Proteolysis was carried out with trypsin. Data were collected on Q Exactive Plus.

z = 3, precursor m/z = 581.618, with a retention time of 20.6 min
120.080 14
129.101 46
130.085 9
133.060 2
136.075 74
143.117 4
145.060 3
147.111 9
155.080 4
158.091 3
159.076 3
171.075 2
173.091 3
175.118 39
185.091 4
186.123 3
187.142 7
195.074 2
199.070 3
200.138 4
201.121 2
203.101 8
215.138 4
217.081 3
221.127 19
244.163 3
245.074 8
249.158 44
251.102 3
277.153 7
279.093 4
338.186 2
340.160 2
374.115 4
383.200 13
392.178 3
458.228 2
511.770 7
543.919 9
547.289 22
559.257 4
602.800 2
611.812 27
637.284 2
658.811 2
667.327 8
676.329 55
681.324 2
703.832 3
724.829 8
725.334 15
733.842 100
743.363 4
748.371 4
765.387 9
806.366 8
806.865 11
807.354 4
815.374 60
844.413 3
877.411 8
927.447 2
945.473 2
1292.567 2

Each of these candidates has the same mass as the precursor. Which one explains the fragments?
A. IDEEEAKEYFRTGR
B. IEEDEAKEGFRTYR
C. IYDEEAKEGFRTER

Option C.

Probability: 99%
Peak identities:
ion	m/z
Imm-F	120.080
Imm-Y	136.075
y1-NH3	158.091
y1	175.118
internal AK	200.138
internal DE-CO	217.081
internal DE	245.074
a2	249.158
internal YD-CO	251.102
b2	277.153
internal YD	279.093
internal DEE	374.115
y6²⁺	383.200
b3	392.178
y8²⁺	511.770
y13³⁺	543.919
y9²⁺	547.289
y10-H2O²⁺	602.800
y10²⁺	611.812
y11-H2O²⁺	667.327
y11²⁺	676.329
y12-NH3²⁺	725.334
y12²⁺	733.842
y6-NH3	748.371
y6	765.387
y13-H2O²⁺	806.366
y13-NH3²⁺	806.865
y13²⁺	815.374
y7-NH3	877.411